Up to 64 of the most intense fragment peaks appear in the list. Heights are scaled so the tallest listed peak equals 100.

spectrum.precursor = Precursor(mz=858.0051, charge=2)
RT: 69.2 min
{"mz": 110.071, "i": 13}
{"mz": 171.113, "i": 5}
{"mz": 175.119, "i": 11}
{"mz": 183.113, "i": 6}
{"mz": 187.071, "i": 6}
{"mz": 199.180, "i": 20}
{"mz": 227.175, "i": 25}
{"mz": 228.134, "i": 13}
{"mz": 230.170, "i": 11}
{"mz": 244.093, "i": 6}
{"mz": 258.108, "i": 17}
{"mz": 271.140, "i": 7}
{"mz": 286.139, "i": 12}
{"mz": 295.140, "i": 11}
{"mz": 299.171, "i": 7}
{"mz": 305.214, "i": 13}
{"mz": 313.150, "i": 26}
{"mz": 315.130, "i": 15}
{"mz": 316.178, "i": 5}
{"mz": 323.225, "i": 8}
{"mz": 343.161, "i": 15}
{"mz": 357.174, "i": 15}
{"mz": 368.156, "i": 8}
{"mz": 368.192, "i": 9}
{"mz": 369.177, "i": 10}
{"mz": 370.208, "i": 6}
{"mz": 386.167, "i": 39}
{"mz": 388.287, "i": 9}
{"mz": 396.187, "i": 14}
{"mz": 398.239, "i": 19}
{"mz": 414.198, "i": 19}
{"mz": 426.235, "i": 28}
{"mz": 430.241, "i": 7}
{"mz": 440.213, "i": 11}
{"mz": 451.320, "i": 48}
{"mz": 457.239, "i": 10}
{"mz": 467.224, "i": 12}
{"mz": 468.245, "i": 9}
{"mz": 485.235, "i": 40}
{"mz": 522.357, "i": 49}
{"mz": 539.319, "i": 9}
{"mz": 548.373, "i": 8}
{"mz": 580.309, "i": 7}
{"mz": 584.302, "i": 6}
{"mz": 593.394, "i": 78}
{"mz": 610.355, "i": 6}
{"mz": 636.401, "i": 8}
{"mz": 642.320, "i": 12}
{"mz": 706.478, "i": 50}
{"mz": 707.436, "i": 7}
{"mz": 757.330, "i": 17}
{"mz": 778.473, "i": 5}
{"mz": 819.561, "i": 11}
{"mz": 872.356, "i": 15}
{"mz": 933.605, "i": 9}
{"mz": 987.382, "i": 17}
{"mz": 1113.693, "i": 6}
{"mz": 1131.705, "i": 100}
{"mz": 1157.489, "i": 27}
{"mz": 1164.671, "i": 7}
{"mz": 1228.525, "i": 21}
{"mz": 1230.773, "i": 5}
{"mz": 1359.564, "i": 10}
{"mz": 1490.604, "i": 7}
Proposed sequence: GAVDAAVPTNIIAAK(tmtpro)
Est. probability: 99%
PTMs: a TMTpro tag on K15; Molecular formula: C70[13C]7H132N18[15N]2O23; Precursor mass error: +0.4 ppm; Share of listed intensity explained: 64%; Cleavages seen: 11 of 14; Taxon: Rattus norvegicus; Measured neutral mass: 1713.996 Da; Stretches of unproven order: G1-V3, P8-T9
Explained peaks: int. AV = 171.11 | int. DA = 187.07 | int. II-28 = 199.18 | int. II = 227.18 | b3 = 228.13 | int. DAA = 258.11 | int. AVD = 286.14 | int. PTN-18 = 295.14 | whole tag = 305.21 | int. PTN = 313.15 | b4 = 343.16 | int. AVDA = 357.17 | b5-18 = 396.19 | b5 = 414.20 | int. PTNI = 426.24 | y1 = 451.32 | a6 = 457.24 | b6-18 = 467.22 | b6 = 485.24 | y2 = 522.36 | int. PTNII = 539.32 | b7 = 584.30 | y3 = 593.39 | int. PTNIIA = 610.36 | y4 = 706.48 | y5 = 819.56 | y6 = 933.61 | y8-18 = 1113.69 | y8 = 1131.71 | y9 = 1230.77

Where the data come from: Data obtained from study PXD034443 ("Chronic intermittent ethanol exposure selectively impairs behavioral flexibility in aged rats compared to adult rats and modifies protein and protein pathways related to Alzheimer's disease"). Species of origin: Rattus norvegicus. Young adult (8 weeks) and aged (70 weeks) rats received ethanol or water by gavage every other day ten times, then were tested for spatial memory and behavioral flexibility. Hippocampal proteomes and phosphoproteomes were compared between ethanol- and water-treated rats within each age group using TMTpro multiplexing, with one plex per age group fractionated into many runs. Proteins were proteolysed with trypsin. For these measurements the instrument was Q Exactive HF.